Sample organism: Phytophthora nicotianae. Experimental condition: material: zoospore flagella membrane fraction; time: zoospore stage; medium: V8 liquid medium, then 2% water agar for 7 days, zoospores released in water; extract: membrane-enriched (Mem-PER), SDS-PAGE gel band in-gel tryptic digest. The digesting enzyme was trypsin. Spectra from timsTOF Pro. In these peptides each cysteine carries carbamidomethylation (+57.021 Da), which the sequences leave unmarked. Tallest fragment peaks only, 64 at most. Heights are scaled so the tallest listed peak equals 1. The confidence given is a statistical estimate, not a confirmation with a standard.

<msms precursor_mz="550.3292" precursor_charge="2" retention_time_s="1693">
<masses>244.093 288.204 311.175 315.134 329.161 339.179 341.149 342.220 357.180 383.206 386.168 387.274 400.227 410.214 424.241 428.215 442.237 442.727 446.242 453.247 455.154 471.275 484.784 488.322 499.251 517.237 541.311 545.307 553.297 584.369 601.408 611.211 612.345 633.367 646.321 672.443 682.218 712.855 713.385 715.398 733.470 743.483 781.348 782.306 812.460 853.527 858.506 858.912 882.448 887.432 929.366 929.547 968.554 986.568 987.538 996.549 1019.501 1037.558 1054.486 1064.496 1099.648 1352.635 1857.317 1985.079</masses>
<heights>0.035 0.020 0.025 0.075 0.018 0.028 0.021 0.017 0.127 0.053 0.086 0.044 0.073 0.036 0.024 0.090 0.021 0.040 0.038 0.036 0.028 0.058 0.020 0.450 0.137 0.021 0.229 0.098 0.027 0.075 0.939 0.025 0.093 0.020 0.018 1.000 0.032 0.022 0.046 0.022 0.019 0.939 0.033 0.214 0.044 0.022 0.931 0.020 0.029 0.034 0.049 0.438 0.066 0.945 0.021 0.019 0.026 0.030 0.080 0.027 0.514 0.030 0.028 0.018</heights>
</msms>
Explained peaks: 244.093 (int. GAD) | 288.204 (y2) | 315.134 (int. GADA) | 357.180 (b4) | 387.274 (y3) | 428.215 (b5) | 484.784 (y10-H2O++) | 488.322 (y4) | 499.251 (b6) | 601.408 (y5) | 612.345 (b7) | 672.443 (y6) | 713.385 (b8) | 743.483 (y7) | 812.460 (b9) | 858.506 (y8) | 929.547 (y9) | 968.554 (y10-H2O) | 986.568 (y10) | 1099.648 (p)
Best match: LGADAAITVLR (firm, 99%)
Calculated mass: 1098.6397 Da | Precursor error: +3.8 ppm | Matched intensity: 79% | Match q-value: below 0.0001 | Order not fixed by the main ion series: L10-R11